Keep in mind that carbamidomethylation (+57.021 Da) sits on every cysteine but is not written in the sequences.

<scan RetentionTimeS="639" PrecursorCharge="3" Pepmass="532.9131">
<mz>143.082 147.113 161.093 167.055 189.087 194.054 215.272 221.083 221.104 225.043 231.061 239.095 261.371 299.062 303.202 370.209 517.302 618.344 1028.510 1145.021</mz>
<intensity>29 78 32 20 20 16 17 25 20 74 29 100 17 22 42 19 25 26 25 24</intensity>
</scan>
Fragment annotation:
147.11,y1
161.09,a2
189.09,b2
303.20,y3
517.30,y5
618.34,y6
1028.51,y10
Peptide candidates:
1. STNEHGSEHTVDGVK (90%)
PTMs: none | Chemical formula: C64H101N21O27 | Error: -0.1 ppm | Bond coverage: 6 of 14 | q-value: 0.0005 | Source protein: Carbonic anhydrase 1 (CA1, P00915) | Location: 100-114 | Peptide ends: one end was not made by the enzyme

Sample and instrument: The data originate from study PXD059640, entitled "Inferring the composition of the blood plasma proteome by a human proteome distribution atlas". The sample was taken from Homo sapiens. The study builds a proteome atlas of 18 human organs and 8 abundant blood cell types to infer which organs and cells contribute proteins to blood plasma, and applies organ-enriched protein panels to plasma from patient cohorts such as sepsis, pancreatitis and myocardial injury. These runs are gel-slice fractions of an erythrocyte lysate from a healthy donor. Digestion protease: trypsin. Spectra from Q Exactive, fragmentation method HCD.